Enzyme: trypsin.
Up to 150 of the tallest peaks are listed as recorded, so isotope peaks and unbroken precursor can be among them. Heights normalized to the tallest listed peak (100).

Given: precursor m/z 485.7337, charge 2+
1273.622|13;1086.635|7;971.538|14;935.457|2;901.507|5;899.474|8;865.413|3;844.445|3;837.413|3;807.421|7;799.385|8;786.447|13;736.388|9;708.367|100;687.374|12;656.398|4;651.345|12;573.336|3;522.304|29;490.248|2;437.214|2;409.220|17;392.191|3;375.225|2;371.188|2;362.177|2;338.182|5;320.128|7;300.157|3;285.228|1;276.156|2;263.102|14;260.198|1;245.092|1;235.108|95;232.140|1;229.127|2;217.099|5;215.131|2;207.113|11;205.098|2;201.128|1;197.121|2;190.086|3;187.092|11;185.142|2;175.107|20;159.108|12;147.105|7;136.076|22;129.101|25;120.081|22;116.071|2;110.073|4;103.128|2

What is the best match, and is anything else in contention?
DFGEIAYR
Match probability: 99%

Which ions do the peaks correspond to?
120.081 -> immonium F, 136.076 -> immonium Y, 205.098 -> FG internal, 235.108 -> a2+, 245.092 -> b2-H2O+, 263.102 -> b2+, 300.157 -> GEI internal, 320.128 -> b3+, 338.182 -> y2+, 392.191 -> y3-NH3+, 409.220 -> y3+, 522.304 -> y4+, 651.345 -> y5+, 708.367 -> y6+
Another precursor seems to contribute: YAVFDVEK/2 at m/z 485.75, with 276.156 -> y2+, 375.225 -> y3+, 490.248 -> y4+, 736.388 -> y6+, 807.421 -> y7+